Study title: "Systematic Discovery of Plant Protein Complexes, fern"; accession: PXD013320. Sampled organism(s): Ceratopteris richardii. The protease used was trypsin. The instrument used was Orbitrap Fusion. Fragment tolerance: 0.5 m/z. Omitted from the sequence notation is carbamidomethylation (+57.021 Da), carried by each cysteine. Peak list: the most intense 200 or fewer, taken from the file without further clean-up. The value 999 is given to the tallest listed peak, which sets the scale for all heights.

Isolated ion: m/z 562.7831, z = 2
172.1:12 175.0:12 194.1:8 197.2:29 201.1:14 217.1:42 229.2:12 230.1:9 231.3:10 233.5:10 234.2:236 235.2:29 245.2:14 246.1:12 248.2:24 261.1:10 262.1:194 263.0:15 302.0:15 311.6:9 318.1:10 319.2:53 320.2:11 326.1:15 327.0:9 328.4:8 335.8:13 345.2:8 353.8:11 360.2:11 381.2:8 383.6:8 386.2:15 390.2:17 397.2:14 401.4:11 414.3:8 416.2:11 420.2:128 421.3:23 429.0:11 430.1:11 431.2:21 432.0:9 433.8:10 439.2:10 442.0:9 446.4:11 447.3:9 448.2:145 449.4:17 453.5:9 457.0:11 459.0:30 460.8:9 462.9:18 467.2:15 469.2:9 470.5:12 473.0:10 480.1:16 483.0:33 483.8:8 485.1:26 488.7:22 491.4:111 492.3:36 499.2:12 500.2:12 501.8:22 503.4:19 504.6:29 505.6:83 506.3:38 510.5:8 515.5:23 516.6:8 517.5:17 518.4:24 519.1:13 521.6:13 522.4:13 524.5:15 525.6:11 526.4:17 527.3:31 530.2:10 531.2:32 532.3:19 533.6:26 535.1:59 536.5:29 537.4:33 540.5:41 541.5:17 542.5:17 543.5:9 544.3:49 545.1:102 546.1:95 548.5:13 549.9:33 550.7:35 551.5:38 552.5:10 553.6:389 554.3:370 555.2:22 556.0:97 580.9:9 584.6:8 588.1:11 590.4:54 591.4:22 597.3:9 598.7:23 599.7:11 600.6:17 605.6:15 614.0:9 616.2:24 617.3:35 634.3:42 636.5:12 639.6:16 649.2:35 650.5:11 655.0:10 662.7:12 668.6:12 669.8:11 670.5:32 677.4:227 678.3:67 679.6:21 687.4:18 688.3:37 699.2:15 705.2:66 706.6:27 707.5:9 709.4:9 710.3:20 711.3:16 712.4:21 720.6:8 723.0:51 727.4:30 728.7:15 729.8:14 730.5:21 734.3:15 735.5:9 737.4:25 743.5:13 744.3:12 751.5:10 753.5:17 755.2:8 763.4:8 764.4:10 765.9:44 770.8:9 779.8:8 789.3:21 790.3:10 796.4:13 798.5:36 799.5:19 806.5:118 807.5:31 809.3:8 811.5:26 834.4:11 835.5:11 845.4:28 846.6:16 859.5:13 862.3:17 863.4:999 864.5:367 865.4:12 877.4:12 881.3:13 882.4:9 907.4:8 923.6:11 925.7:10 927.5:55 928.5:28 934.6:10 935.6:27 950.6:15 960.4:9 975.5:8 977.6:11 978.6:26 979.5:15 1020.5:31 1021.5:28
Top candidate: NFGESVATATK (confidence 99%)
Formula: C48H77N13O18
Error: +0.6 ppm
Bond coverage: 9 of 10
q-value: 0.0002
Protein: Cytosol aminopeptidase domain-containing protein (KP509_25G052500, A0A8T2RS95)
Location: 115-125
Residues whose order the peaks leave open: T8-A9
Marked peaks: {"863.4": "y9", "553.6": "precursor-H2O^2+", "864.5": "y9 isotope", "234.2": "a2", "677.4": "y7", "262.1": "b2", "448.2": "b4", "420.2": "y4", "806.5": "y8", "491.4": "y5", "505.6": "y10^2+", "678.3": "y7 isotope", "590.4": "y6", "634.3": "b6", "688.3": "b7-NH3", "492.3": "y5 isotope", "617.3": "b6-NH3", "807.5": "y8 isotope", "845.4": "y9-H2O", "978.6": "b10", "248.2": "y2", "616.2": "b6-H2O", "421.3": "y4 isotope", "591.4": "y6 isotope", "431.2": "b4-NH3", "449.4": "b4 isotope", "846.6": "y9-H2O isotope", "979.5": "b10 isotope"}